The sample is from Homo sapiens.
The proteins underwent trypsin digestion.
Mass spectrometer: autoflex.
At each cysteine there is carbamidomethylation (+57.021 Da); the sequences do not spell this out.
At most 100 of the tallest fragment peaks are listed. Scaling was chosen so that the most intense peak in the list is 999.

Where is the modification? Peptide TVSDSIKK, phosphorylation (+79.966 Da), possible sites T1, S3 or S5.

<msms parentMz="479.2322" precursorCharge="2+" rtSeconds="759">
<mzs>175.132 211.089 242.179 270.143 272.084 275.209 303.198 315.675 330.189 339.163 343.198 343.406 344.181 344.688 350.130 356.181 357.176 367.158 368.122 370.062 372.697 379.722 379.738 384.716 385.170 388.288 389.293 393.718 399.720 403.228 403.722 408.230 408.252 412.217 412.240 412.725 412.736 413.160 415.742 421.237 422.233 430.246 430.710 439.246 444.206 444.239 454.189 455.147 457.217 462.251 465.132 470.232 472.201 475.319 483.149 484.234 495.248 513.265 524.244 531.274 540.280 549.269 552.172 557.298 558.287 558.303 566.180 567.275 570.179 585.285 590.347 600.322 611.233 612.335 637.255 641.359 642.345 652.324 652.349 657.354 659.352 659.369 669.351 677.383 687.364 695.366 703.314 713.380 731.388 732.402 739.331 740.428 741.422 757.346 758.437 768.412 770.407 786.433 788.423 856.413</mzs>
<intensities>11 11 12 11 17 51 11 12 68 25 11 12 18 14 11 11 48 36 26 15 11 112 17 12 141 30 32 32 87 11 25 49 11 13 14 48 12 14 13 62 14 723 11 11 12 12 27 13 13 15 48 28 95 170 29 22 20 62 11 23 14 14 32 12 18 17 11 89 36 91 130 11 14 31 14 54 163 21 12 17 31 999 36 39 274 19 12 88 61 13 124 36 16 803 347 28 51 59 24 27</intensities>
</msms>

It sits on S3: TVS[Phospho]DSIKK. Evidence: y6 at 757.346 and y7 at 856.413. Fits S3. Does not fit T1. Fits S3, not S5: y4 at 475.319, b4 at 483.149 and y5 at 590.347.

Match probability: 99%
Labelled peaks: 659.369 = y6-H3PO4, 757.346 = y6, 430.246 = p-H3PO4 2+, 758.437 = y7-H3PO4, 475.319 = y4, 385.170 = b4-H3PO4, 590.347 = y5, 739.331 = y6-H2O, 379.722 = y7-H3PO4 2+, 472.201 = b5-H3PO4, 585.285 = b6-H3PO4, 713.380 = b7-H3PO4, 330.189 = y6-H3PO4 2+, 275.209 = y2, 465.132 = b4-H2O, 570.179 = b5, 552.172 = b5-H2O, 388.288 = y3, 483.149 = b4, 470.232 = p-H2O 2+, 856.413 = y7, 368.122 = b3, 370.062 = internal-S[Phospho]DS, 270.143 = b3-H3PO4